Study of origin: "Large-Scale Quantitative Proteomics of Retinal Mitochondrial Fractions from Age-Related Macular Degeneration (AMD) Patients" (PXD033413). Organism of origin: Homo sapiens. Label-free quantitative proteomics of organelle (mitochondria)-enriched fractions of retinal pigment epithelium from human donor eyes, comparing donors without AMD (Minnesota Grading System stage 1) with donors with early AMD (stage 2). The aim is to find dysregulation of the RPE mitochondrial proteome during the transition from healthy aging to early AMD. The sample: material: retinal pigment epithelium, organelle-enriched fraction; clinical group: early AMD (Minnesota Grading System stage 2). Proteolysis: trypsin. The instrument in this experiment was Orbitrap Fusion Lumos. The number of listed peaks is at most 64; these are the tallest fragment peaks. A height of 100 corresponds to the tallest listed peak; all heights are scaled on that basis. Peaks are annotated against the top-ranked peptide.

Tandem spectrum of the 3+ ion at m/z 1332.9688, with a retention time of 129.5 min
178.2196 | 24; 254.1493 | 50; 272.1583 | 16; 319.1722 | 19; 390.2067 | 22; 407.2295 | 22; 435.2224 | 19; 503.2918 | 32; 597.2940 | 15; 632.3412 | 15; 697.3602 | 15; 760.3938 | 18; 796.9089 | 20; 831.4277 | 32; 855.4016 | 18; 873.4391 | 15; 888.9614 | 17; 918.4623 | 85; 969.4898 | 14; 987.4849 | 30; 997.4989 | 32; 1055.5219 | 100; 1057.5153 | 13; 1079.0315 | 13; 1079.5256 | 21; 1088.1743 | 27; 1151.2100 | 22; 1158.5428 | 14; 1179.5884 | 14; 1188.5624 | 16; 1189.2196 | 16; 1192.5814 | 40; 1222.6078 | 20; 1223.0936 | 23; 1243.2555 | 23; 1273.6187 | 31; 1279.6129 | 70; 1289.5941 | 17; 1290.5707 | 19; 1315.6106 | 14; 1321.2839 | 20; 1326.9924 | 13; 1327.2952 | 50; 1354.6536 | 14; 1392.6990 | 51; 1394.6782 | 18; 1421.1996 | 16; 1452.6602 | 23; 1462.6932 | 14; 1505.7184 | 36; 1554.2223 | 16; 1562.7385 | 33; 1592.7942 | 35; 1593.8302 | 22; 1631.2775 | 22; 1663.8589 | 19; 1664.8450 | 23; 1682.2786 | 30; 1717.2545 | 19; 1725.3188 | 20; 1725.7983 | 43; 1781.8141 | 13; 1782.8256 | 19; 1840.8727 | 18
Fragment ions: 319.1722 is y3 +GSR; 390.2067 is y4 +A; 503.2918 is y5 +L; 632.3412 is y6 +E; 760.3938 is y7 +Q; 831.4277 is y8 +A; 918.4623 is y9 +S; 1055.5219 is y10 +H; 1192.5814 is y11 +H; 1279.6129 is y12 +S; 1392.6990 is y13 +L; 1592.7942 is y15 +SL; 796.9089 is y15++; 1663.8589 is y16 +A; 888.9614 is y17++ +L; 997.4989 is y19++ +GC[Carbamidomethyl]; 1079.0315 is y20++ +Y; 1222.6078 is y23++ +SSL; 1354.6536 is y25++ +YT; 1505.7184 is y28++ +GNM; 1562.7385 is y29++ +N; 1631.2775 is y30++ +H; 1725.3188 is y32++ +ST; 1781.8141 is y33++ +L; 272.1583 is b3 +ASL; 435.2224 is b4 +Y; 873.4391 is b8; 987.4849 is b9 +N; 1158.5428 is b11 +GN; 1289.5941 is b12 +M; 1452.6602 is b13 +Y; 1840.8727 is b17; 1554.2223 is y29-NH3++; 254.1493 is b3-H2O; 969.4898 is b9-H2O; 1394.6782 is b26-NH3++; 1462.6932 is b27-H2O++; 407.2295 is a4; 1326.9924 is precursor-H2O+++; 1327.2952 is precursor-NH3+++; 1079.5256 is y20++ M+1
First choice: ASLYLSTHNGNMYTSSLYGC[Carbamidomethyl]LASLLSHHSAQELAGSR [0.99]
Molecular formula: C171H266N50O57S2
Precursor error: -1.2 ppm
Matched intensity: 70%
Measured neutral mass: 3995.885 Da
Stretches of unproven order: A1-L3, S6-T7, G10-N11, S15-L17, G19-C20, S23-L24, G35-R37